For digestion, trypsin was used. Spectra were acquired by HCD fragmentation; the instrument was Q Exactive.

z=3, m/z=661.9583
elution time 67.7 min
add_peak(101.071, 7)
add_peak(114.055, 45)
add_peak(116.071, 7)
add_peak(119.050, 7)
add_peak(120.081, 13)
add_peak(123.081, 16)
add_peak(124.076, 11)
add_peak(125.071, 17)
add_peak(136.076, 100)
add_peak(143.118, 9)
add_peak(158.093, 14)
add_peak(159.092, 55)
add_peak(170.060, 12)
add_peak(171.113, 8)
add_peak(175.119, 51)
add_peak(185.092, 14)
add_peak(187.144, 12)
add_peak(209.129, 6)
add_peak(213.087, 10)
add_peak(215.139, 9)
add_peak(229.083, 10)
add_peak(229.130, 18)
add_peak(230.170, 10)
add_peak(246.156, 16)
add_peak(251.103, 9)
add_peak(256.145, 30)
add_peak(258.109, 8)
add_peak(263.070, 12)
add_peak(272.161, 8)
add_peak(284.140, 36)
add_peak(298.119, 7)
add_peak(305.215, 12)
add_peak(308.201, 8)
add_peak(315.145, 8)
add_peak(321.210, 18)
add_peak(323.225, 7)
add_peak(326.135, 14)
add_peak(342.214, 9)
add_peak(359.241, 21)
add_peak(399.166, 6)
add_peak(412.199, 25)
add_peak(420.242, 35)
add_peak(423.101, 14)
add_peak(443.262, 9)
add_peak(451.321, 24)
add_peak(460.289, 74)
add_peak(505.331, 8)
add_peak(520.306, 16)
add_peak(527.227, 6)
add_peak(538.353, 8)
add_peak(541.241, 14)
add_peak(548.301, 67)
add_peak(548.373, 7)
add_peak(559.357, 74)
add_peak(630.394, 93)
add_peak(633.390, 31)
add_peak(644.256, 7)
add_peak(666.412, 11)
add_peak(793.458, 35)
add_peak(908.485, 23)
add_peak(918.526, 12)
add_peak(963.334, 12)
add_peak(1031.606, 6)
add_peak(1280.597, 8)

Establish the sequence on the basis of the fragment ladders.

Converting the precursor at m/z 661.9583 (3+) to neutral mass gives 1982.853 Da.

y series (read from the C-terminus; start 19.018, water plus a proton):
y1 175.119: +156.101 = R
y2 246.156: +71.037 = A
y3 359.241: +113.085 = L/I
y4 460.289: +101.048 = T
y5 559.357: +99.068 = V
y6 630.394: +71.037 = A
y7 793.458: +163.064 = Y
y8 908.485: +115.027 = D
The last y ion falls 1075.38 short of MH+, which corresponds to residues left unassigned

b-ion series, N-terminus onward, starting at 1.007 (a proton):
b1 114.055: +113.048 = A with the terminal +42.01
b2 229.083: +115.028 = D
b3 326.135: +97.052 = P

Between the cleavages of b 326.135 and y 908.485, by the precursor mass: 750.25 = residues left unassigned

From these steps alone: [Acetyl]-ADP(750.25 Da)DYAVTLAR. Leu and Ile weigh the same, so both are written L.

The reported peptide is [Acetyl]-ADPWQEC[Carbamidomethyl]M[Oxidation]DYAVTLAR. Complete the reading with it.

WQEC[Carbamidomethyl]M[Oxidation] weighs 750.247, for the gap of 750.25.
Calculated mass 1982.850 Da; observed 1982.853 Da.

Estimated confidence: 99%
Assignments:
* 136.08 = imm. Y
* 630.39 = y(6)
* 559.36 = y(5)
* 460.29 = y(4)
* 159.09 = imm. W
* 175.12 = y(1)
* 114.06 = b(1)
* 284.14 = internal-PW
* 793.46 = y(7)
* 256.15 = internal-PW-CO
* 412.20 = internal-PWQ
* 908.49 = y(8)
* 359.24 = y(3)
* 229.13 = y(2)-NH3
* 246.16 = y(2)
* 326.14 = b(3)
* 423.10 = internal-C[Carbamidomethyl]M[Oxidation]D
* 541.24 = internal-PWQE
* 185.09 = internal-DP-CO
* 158.09 = y(1)-NH3
* 187.14 = internal-TL-CO
* 263.07 = internal-M[Oxidation]D
* 213.09 = internal-DP
* 229.08 = b(2)
* 443.26 = y(4)-NH3
* 143.12 = internal-AV-CO
* 215.14 = internal-TL
* 342.21 = y(3)-NH3
* 315.15 = internal-WQ
* 171.11 = internal-AV
* 272.16 = internal-AVT
* 258.11 = internal-QE
* 1280.60 = y(11)-CH4SO
* 101.07 = imm. Q
* 527.23 = internal-DPWQ
* 399.17 = internal-DPW